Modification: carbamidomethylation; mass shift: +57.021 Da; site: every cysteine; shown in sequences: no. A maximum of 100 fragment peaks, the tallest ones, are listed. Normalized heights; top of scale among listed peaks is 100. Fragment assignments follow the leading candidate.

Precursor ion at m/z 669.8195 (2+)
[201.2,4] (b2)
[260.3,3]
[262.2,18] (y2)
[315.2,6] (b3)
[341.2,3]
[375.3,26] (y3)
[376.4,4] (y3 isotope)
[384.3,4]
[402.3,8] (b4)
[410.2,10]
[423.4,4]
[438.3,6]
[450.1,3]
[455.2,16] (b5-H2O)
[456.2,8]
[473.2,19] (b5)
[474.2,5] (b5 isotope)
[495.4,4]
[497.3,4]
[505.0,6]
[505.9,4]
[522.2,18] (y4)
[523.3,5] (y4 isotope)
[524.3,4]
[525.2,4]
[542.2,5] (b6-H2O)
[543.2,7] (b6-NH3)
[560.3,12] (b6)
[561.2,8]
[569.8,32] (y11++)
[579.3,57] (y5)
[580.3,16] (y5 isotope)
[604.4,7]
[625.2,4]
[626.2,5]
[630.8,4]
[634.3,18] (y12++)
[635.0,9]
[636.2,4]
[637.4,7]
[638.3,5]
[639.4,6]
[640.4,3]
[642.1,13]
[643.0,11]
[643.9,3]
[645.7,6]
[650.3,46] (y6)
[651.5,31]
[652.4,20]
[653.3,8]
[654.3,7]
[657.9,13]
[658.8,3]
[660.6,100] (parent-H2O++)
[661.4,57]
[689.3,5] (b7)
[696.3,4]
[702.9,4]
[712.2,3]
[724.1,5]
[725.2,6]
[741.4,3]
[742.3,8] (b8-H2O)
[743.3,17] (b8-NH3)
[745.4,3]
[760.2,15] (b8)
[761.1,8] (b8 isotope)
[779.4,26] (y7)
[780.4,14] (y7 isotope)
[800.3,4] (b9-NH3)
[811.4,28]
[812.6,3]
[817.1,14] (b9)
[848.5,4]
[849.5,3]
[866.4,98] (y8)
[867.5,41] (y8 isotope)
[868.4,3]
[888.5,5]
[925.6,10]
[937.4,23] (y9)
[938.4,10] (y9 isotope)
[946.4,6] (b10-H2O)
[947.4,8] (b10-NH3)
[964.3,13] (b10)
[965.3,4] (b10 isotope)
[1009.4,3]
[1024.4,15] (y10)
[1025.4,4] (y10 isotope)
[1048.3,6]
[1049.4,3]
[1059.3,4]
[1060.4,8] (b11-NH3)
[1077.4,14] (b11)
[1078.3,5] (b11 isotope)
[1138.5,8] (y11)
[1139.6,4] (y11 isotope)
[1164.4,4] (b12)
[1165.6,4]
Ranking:
1. AENSASEAGFISR (very high, 99%)
Chemical formula: C55H87N17O22
Precursor mass error: +2.5 ppm
Matched intensity: 66%
Protein's organism: Magallana gigas

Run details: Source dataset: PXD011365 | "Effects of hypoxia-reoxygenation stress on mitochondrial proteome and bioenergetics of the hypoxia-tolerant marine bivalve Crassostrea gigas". The sample under study is from Magallana gigas. Recorded for this sample: material: gill mitochondria; extract: phosphoprotein-enriched mitochondrial proteins. Proteolysis was carried out with trypsin. Method used for fragmentation: CID. MS2 resolution: low (0.5 m/z tolerance).